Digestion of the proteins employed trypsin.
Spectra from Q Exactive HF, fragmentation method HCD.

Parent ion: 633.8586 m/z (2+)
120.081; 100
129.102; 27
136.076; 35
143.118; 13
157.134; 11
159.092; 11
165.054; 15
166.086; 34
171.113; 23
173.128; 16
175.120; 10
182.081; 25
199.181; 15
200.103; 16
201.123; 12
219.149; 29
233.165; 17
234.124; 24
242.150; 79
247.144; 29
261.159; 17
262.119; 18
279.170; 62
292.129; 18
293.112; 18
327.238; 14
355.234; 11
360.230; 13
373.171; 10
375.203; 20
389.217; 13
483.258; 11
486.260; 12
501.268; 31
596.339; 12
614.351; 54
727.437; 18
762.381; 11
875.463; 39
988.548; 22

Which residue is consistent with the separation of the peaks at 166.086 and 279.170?
Subtraction gives 113.084, which matches the residue mass of leucine or isoleucine (L/I) (113.084).

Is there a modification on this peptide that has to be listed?
No, none to report.

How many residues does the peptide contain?
11 amino acid residues.

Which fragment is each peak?
166.086 is y_1 | 279.170 is y_2 | 262.119 is b_2 | 375.203 is b_3 | 762.381 is b_7 | 875.463 is b_8 | 988.548 is b_9 | 261.159 is y_2-H2O | 486.260 is b_9-NH3++ | 234.124 is a_2 | 373.171 is int(GDSL) | 120.081 is immonium F

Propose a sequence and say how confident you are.
NFLKGDSLIIF (almost certain, 99%)

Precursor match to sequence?
Against the calculated m/z of 633.8583, the error is +0.5 ppm.